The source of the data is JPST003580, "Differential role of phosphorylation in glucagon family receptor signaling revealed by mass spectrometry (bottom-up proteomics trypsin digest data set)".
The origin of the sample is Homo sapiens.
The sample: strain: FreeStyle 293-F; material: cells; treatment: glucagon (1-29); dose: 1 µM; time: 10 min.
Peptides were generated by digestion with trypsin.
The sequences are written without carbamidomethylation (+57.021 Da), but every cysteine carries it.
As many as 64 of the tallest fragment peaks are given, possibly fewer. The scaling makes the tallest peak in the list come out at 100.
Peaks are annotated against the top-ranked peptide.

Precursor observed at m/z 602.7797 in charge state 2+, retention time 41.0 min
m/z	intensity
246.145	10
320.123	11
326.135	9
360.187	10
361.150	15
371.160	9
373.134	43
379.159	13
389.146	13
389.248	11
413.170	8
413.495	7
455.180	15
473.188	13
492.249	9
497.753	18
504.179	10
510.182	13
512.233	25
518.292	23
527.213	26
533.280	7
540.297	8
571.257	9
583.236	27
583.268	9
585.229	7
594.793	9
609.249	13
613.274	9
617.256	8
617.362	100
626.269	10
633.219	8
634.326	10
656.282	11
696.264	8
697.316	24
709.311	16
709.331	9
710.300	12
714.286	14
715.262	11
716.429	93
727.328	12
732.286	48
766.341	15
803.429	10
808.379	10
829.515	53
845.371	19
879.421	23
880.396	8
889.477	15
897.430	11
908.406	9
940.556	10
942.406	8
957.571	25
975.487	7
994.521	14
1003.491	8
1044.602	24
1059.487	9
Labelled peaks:
mz,ion
246.145,y2 +VQ
360.187,y3 +N
473.188,b4
732.286,b6 +QM
845.371,b7 +L
326.135,b3-H2O
455.180,b4-H2O
583.236,b5-H2O
715.262,b6-NH3
Possible identities: {"EVDEQMLNVQ": 0.80}
Observed mass: 1203.545 Da